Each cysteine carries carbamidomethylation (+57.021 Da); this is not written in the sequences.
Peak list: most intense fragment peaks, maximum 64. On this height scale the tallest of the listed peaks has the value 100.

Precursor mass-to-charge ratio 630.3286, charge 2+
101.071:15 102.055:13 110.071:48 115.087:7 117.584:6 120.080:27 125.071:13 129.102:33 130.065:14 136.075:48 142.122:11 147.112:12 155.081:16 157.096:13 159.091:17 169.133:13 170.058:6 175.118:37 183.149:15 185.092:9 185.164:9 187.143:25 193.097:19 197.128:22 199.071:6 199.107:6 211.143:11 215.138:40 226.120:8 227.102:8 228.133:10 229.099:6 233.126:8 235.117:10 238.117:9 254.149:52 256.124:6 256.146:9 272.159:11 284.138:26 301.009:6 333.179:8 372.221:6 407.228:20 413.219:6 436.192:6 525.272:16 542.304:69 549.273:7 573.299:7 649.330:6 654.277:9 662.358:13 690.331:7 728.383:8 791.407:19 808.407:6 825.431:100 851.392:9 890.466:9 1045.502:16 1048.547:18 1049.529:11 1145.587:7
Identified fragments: 175.118 is y1 +R; 542.304 is y5; 728.383 is y6 +W; 825.431 is y7 +P; 413.219 is y7²⁺; 215.138 is b2 +LT; 272.159 is b3 +G; 525.272 is y5-NH3; 808.407 is y7-NH3; 197.128 is b2-H2O; 254.149 is b3-H2O; 187.143 is a2; 155.081 is PG internal; 284.138 is PW internal; 136.075 is Y immonium; 159.091 is W immonium
Peptide candidates:
  LTGYPWPGNVR (firm, 99%)
Elemental formula: C59H86N16O15
Calculated mass: 1258.6459 Da
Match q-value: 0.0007
Species: Nitrospira moscoviensis
Precursor neutral mass: 1258.643 Da
Likely interfering peptide: LPGTVEILTCR (2+, m/z 629.84): 211.143 is b2; 436.192 is y3; 662.358 is y5; 791.407 is y6; 890.466 is y7; 1145.587 is y10

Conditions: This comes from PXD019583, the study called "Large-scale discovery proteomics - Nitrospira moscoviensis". Taxon: Nitrospira moscoviensis. For digestion, trypsin was used. What were the spectra measured on? Q Exactive.